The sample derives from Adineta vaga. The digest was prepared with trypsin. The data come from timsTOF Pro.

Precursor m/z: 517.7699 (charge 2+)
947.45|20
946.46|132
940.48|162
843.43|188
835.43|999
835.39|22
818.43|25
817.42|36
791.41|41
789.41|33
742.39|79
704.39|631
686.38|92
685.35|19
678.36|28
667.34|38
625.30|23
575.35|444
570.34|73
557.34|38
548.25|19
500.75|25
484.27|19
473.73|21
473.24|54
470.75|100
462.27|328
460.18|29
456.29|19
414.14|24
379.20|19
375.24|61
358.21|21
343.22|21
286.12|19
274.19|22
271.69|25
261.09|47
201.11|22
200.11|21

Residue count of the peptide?
It has 9 residues.

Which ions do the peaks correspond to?
y(2) (274.19), y(3) (375.24), y(4) (462.27), y(5) (575.35), y(6) (704.39), y(7) (835.43), b(4) (460.18), y(3)-NH3 (358.21), y(5)-H2O (557.34), y(6)-H2O (686.38), y(7)-H2O (817.42), y(8)-NH3 (946.46), y(8)-H2O^2+ (473.24), y(8)-NH3^2+ (473.73), internal ME (261.09)

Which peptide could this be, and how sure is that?
AQMELSTVR (prob. 99%)

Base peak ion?
The peak at m/z 835.43 is the ion y(7), which here means the last 7 residues (MELSTVR), charge 1+.

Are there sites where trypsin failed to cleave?
Zero.